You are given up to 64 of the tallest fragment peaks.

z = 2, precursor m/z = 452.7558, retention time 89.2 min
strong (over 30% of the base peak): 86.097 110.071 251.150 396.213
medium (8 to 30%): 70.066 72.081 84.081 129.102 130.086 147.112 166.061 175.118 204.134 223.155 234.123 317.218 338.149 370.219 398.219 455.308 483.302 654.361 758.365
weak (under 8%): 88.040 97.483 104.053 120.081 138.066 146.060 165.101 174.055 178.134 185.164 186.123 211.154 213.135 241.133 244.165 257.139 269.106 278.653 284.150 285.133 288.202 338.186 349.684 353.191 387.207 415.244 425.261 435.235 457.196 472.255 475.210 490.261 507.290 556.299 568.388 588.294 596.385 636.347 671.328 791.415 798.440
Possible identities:
* LHFW[Trp->Kynurenin]LGK [highly likely]
Cleavages seen: 6 of 6
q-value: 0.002
Precursor neutral mass: 903.497 Da
Peak assignments: {"84.081": "immonium K-17", "86.097": "immonium L/I", "110.071": "immonium H", "120.081": "immonium F", "129.102": "y1-18", "130.086": "y1-17", "147.112": "y1", "186.123": "y2-18", "204.134": "y2", "223.155": "a2", "251.150": "b2", "257.139": "int(HF-28)", "285.133": "int(HF)", "317.218": "y3", "338.149": "int(FW[Trp->Kynurenin])", "370.219": "a3", "396.213": "y6^2", "398.219": "b3", "475.210": "int(HFW[Trp->Kynurenin])", "490.261": "y4-17", "507.290": "y4", "588.294": "b4", "654.361": "y5", "791.415": "y6"}

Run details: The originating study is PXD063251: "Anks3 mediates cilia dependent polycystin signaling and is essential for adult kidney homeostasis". The analysed material came from Mus musculus. Proteins were proteolysed with trypsin. Run on Q Exactive Plus.